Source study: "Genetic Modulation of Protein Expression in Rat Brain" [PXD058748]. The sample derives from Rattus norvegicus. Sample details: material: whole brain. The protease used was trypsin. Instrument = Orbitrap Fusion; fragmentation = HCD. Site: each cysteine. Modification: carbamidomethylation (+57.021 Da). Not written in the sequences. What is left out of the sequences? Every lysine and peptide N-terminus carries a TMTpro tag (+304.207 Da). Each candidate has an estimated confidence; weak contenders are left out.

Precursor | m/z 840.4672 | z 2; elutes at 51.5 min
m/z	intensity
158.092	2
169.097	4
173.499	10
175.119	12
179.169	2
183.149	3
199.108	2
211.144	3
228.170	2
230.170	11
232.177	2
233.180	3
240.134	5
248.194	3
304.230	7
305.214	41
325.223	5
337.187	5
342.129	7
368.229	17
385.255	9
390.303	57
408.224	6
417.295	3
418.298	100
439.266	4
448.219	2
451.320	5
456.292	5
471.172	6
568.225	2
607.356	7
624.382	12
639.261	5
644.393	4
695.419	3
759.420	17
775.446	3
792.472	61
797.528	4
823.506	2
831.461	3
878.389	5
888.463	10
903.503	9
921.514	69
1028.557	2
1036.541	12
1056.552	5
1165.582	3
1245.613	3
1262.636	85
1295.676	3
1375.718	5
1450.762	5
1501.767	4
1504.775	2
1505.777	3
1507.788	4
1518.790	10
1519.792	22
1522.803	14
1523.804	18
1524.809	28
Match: LPEDEPAPAAPLR [0.99]
Modifications: only the fixed ones
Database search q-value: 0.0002
Species: Rattus norvegicus
Order taken from the database: P8-A9, P11-L12
Peak identities: 418.30 is b1; 1262.64 is y12; 921.51 is y9; 792.47 is y8; 390.30 is a1; 305.21 is whole tag; 759.42 is b4; 368.23 is y3-NH3; 1036.54 is y10; 175.12 is y1; 624.38 is y6; 888.46 is b5; 903.50 is y9-H2O; 385.26 is y3; 342.13 is internal-PED; 607.36 is y6-NH3; 471.17 is internal-PEDE; 408.22 is internal-PAPAA; 240.13 is internal-APA; 1056.55 is b7; 456.29 is y4; 337.19 is internal-PAPA; 639.26 is internal-PEDEPA; 644.39 is b3; 169.10 is internal-PA; 439.27 is y4-NH3; 183.15 is internal-PL-CO; 775.45 is y8-NH3; 1165.58 is y11; 1245.61 is y12-NH3; 695.42 is y7; 1295.68 is b10; 831.46 is p-H2O 2+; 211.14 is internal-PL; 158.09 is y1-NH3; 1028.56 is a7; 568.23 is internal-PEDEP